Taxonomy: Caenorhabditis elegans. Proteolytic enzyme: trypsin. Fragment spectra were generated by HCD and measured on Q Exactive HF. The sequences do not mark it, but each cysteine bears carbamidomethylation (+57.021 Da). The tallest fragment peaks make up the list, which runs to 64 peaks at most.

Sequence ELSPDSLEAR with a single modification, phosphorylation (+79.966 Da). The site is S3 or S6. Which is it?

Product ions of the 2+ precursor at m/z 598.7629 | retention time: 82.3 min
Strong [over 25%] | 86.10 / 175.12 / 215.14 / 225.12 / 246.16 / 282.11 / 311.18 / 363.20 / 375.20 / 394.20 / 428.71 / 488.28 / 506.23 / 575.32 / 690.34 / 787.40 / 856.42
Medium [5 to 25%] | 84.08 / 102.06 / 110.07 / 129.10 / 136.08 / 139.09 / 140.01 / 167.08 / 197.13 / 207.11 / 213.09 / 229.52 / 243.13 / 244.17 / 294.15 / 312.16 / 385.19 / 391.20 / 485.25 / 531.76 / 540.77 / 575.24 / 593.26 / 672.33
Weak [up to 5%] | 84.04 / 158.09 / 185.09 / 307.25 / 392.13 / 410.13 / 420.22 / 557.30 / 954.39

The modification is placed on S3, which gives ELS[Phospho]PDSLEAR. There is a fit between y5 at 575.32, y6 at 690.34 and y7 at 787.40 and S3, and none between y5 at 575.32, y6 at 690.34 and y7 at 787.40 and S6.

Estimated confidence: 0.99
Explained peaks: 175.12 y1 +R | 246.16 y2 +A | 375.20 y3 +E | 488.28 y4 +L | 575.32 y5 +S | 690.34 y6 +D | 787.40 y7 +P | 394.20 y7++ | 954.39 y8 +S[Phospho] | 243.13 b2 +EL | 410.13 b3 +S[Phospho] | 158.09 y1-NH3 | 672.33 y6-H2O | 385.19 y7-H2O++ | 856.42 y8-H3PO4 | 428.71 y8-H3PO4++ | 485.25 y9-H3PO4++ | 225.12 b2-H2O | 312.16 b3-H3PO4 | 392.13 b3-H2O | 102.06 a1 | 215.14 a2 | 185.09 PD-CO internal | 213.09 PD internal | 84.04 imm. E-H2O | 86.10 imm. L/I